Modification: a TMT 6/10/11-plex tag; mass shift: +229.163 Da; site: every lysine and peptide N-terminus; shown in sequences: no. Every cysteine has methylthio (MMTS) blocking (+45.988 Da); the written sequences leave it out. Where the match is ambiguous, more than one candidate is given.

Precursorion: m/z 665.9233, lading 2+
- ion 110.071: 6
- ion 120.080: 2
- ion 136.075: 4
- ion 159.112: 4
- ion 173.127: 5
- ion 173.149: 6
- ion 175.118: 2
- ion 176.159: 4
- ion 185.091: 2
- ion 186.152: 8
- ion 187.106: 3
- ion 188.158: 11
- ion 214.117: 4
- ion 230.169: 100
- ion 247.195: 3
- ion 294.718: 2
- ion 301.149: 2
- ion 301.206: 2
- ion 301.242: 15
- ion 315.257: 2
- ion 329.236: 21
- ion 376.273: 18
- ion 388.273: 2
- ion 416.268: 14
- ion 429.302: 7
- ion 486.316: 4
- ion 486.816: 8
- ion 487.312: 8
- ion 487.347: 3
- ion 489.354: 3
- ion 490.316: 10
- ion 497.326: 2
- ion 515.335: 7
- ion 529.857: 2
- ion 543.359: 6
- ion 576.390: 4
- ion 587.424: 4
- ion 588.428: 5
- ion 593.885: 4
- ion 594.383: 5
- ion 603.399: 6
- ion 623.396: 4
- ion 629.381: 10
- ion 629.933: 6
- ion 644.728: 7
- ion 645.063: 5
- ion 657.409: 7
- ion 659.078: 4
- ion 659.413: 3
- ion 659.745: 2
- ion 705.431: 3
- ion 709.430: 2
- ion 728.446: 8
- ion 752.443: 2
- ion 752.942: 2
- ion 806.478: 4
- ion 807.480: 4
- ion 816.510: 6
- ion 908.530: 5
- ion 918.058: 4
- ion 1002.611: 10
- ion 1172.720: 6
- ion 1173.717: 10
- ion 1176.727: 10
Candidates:
1) VSVNVLNK | near certain
Chemical formula: C54[13C]8H109N13[15N]2O16 | Calculated monoisotopic mass: 1329.8386 Da | Backbone bonds with an ion: 7 of 7 | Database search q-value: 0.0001
Ions assigned: 230.169: cleaved tag | 329.236: b1 | 376.273: y1 | 301.242: a1 | 416.268: b2 | 629.381: b4 | 490.316: y2 | 1002.611: y7 | 728.446: b5 | 515.335: b3 | 657.409: p-NH3++ | 603.399: y3 | 816.510: y5 | 388.273: a2 | 301.149: int(SVN) | 497.326: b3-H2O

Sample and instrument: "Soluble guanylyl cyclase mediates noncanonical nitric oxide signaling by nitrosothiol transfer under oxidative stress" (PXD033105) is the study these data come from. Species listed for the study: Mus musculus and Rattus norvegicus. Enzymatic digestion was performed using trypsin. The data come from Q Exactive HF.